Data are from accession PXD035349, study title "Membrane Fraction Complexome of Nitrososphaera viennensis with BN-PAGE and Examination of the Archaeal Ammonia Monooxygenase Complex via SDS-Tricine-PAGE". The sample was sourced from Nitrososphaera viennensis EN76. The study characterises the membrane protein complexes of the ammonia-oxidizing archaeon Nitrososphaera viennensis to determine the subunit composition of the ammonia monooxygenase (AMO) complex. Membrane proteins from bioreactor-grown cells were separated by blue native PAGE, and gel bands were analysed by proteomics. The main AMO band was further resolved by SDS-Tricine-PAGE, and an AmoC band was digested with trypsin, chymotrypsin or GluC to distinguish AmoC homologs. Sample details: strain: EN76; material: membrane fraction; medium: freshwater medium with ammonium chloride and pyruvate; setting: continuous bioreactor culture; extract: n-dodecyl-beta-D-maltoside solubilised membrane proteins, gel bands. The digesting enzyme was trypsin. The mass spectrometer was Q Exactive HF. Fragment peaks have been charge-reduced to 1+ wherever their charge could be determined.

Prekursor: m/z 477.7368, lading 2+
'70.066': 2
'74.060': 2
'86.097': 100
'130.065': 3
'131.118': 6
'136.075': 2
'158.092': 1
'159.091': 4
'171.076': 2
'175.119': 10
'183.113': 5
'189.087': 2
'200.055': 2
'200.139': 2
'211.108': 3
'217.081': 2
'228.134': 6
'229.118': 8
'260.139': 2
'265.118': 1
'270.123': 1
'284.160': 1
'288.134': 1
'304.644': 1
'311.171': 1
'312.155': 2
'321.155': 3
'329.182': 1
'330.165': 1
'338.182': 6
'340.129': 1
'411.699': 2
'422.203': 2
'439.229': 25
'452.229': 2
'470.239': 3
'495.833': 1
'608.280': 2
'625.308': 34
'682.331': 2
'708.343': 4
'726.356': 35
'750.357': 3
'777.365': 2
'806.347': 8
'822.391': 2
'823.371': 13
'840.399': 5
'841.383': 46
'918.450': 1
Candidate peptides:
  LN[+0.9840]TWTYR | medium
Measured neutral mass: 953.459 Da
Explained peaks:
'70.066': 2 [unassigned]
'74.060': 2 [immonium T]
'86.097': 100 [immonium L/I]
'130.065': 3 [unassigned]
'131.118': 6 [unassigned]
'136.075': 2 [immonium Y]
'158.092': 1 [y1-NH3]
'159.091': 4 [immonium W]
'171.076': 2 [unassigned]
'175.119': 10 [y1]
'183.113': 5 [unassigned]
'189.087': 2 [int. N[+0.9840]T-CO]
'200.055': 2 [unassigned]
'200.139': 2 [unassigned]
'211.108': 3 [b2-H2O]
'217.081': 2 [int. N[+0.9840]T]
'228.134': 6 [unassigned]
'229.118': 8 [b2]
'260.139': 2 [int. TW-CO]
'265.118': 1 [int. TY]
'270.123': 1 [int. TW-H2O]
'284.160': 1 [unassigned]
'288.134': 1 [int. TW]
'304.644': 1 [y4-NH3++]
'311.171': 1 [unassigned]
'312.155': 2 [b3-H2O]
'321.155': 3 [y2-NH3]
'329.182': 1 [unassigned]
'330.165': 1 [b3]
'338.182': 6 [y2]
'340.129': 1 [unassigned]
'411.699': 2 [unassigned]
'422.203': 2 [y3-NH3]
'439.229': 25 [y3]
'452.229': 2 [unassigned]
'470.239': 3 [unassigned]
'495.833': 1 [unassigned]
'608.280': 2 [y4-NH3]
'625.308': 34 [y4]
'682.331': 2 [unassigned]
'708.343': 4 [y5-H2O]
'726.356': 35 [y5]
'750.357': 3 [unassigned]
'777.365': 2 [unassigned]
'806.347': 8 [unassigned]
'822.391': 2 [unassigned]
'823.371': 13 [y6-H2O]
'840.399': 5 [unassigned]
'841.383': 46 [y6]
'918.450': 1 [unassigned]